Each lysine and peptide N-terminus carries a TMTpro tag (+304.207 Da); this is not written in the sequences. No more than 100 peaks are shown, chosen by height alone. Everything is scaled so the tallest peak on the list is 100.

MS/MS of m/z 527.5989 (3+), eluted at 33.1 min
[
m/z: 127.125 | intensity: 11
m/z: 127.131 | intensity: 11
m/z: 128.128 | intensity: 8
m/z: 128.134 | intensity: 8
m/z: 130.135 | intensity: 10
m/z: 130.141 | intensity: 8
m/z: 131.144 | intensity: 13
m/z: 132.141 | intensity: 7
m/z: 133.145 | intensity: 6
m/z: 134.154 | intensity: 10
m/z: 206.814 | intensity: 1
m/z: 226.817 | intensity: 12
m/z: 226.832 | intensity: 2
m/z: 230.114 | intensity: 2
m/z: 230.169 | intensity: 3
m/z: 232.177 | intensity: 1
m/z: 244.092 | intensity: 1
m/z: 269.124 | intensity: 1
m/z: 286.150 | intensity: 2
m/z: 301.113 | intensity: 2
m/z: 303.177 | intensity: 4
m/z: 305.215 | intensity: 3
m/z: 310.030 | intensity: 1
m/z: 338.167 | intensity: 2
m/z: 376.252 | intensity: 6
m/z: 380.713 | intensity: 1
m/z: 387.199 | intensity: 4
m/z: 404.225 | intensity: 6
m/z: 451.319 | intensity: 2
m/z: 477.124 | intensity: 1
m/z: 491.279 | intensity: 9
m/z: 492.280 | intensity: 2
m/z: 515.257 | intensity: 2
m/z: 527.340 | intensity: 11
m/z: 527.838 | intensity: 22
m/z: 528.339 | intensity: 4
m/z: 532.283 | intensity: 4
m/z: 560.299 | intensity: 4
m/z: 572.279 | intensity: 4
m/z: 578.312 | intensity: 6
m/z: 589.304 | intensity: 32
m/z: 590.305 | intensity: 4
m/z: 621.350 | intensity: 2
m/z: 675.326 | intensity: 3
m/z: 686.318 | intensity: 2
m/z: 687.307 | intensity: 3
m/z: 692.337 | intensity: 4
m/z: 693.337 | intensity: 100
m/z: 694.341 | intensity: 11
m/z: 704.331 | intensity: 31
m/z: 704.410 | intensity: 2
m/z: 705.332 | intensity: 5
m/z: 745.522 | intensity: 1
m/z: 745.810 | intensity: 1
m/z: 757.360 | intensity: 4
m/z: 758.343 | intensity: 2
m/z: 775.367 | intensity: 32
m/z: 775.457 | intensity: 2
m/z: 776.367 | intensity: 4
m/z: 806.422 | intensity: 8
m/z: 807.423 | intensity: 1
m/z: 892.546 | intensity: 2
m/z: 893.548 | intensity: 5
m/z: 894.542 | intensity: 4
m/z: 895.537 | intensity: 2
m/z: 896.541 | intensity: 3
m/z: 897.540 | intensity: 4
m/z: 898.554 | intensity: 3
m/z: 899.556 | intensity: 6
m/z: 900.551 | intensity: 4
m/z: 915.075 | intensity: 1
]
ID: ADSDIADGQTQR
Assignment confidence: 0.99
Competing matches: nothing close
Calculated mass: 1579.7763 Da
Precursor mass error: -0.9 ppm
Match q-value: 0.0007
Neutral mass: 1579.775 Da
Fragment annotation: 127.125 = reporter ion | 127.131 = reporter ion | 128.128 = reporter ion | 128.134 = reporter ion | 130.135 = reporter ion | 130.141 = reporter ion | 131.144 = reporter ion | 132.141 = reporter ion | 133.145 = reporter ion | 134.154 = reporter ion | 230.114 = internal QT | 244.092 = internal ADG | 286.150 = y2-NH3 | 301.113 = internal DGQ | 303.177 = y2 | 305.215 = cleaved tag | 376.252 = b1 | 387.199 = y3-NH3 | 404.225 = y3 | 491.279 = b2 | 492.280 = b2 M+1 | 515.257 = y4-NH3 | 532.283 = y4 | 560.299 = b3-H2O | 572.279 = y5-NH3 | 578.312 = b3 | 589.304 = y5 | 590.305 = y5 M+1 | 675.326 = b4-H2O | 686.318 = y6-H2O | 687.307 = y6-NH3 | 693.337 = b4 | 694.341 = b4 M+1 | 704.331 = y6 | 705.332 = y6 M+1 | 757.360 = y7-H2O | 758.343 = y7-NH3 | 775.367 = y7 | 776.367 = y7 M+1 | 806.422 = b5 | 807.423 = b5 M+1

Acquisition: The protein sample was treated with trypsin for digestion. The experiment used Orbitrap Fusion Lumos as its mass spectrometer.